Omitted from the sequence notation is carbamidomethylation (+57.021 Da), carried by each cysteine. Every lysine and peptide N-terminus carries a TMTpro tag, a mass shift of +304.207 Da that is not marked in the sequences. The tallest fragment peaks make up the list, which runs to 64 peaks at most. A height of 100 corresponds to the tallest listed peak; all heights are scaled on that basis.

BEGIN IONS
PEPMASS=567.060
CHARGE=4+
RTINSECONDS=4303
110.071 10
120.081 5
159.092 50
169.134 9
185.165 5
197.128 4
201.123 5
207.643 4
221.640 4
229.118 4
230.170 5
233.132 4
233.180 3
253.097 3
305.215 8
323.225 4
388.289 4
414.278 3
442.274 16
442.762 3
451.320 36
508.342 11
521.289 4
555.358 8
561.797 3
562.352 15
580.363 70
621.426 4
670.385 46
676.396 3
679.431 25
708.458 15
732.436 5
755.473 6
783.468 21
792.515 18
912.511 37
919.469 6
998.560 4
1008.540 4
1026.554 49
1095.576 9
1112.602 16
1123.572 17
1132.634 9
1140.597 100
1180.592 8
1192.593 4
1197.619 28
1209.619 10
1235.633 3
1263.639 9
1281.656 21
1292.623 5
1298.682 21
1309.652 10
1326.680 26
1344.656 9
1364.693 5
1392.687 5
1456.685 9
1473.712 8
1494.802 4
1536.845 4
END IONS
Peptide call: HLDLENNWM(ox)LVEK (99%)
Modified residues: oxidation on M9 | Elemental formula: C89[13C]14H163N21[15N]4O29S | Intensity explained: 74% | Cleavages seen: 12 of 12 | Protein: Adenosine kinase (Adk, Q64640) | Position in protein: 165-177 | Taxon: Rattus norvegicus | Measured neutral mass: 2264.211 Da | Order not shown by the fragments: none
Fragment ions:
* 110.071 = immonium H
* 159.092 = immonium W
* 201.123 = int(LD-CO)
* 221.640 = b1++
* 229.118 = int(LD)
* 305.215 = tag ion
* 414.278 = a1+
* 442.274 = b1+
* 451.320 = y1+
* 555.358 = b2+
* 561.797 = b7-H2O++
* 562.352 = y2-H2O+
* 580.363 = y2+
* 670.385 = b3+
* 679.431 = y3+
* 755.473 = a4+
* 783.468 = b4+
* 792.515 = y4+
* 912.511 = b5+
* 998.560 = a6+
* 1008.540 = b6-H2O+
* 1026.554 = b6+
* 1112.602 = a7+
* 1123.572 = b7-NH3+
* 1140.597 = b7+
* 1298.682 = a8+
* 1309.652 = b8-NH3+
* 1326.680 = b8+
* 1456.685 = b9-NH3+
* 1473.712 = b9+

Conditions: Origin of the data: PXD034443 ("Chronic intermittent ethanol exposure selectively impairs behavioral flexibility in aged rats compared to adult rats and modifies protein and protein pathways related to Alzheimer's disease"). The sample was sourced from Rattus norvegicus. Conditions of this sample: material: hippocampus; time: aged (70 weeks old at start); tmt mix: ethanol gavage and water gavage rats; fraction: 2. The digesting enzyme was trypsin. Tandem mass spectra were obtained on Q Exactive HF.